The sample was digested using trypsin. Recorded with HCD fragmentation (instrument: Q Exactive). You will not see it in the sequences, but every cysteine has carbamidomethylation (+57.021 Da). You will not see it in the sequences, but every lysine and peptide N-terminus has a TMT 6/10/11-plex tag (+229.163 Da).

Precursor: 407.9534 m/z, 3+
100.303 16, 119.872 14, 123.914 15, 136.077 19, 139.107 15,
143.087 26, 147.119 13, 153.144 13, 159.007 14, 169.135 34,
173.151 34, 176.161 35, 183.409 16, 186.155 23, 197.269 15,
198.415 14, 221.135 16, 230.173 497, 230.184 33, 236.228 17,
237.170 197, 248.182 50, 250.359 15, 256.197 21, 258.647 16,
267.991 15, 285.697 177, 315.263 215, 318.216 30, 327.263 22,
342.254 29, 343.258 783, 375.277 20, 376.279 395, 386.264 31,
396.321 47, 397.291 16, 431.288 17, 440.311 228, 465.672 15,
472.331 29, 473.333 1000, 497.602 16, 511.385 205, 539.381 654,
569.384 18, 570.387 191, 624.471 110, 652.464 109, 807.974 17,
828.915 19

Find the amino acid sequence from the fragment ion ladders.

Converting the precursor at m/z 407.9534 (3+) to neutral mass gives 1220.838 Da.

y series (read from the C-terminus; start 19.018, water plus a proton):
y1 376.279: +357.261 = K(+229.16)
y2 473.333: +97.054 = P
y3 570.387: +97.054 = P
From the final y ion to the whole peptide (MH+): 651.46 = residues left unassigned

b ladder as read from the N-terminus, with a proton (1.007) as the base:
b1 343.258: +342.251 = L/I with the terminal +229.16
b2 440.311: +97.053 = P
b3 539.381: +99.070 = V
b4 652.464: +113.083 = L/I
Step from the final b ion to the whole peptide (MH+ - H2O): 551.37 = residues left unassigned

Matched peptide: LPVLPPK. Calculated mass: 1220.826 Da. Caveat: nothing in these steps tells L from I.

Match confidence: high
Assigned peaks: 230.173 tag ion; 237.170 y2(2+); 285.697 y3(2+); 315.263 a1; 343.258 b1; 376.279 y1; 440.311 b2; 473.333 y2; 511.385 a3; 539.381 b3; 570.387 y3; 624.471 a4; 652.464 b4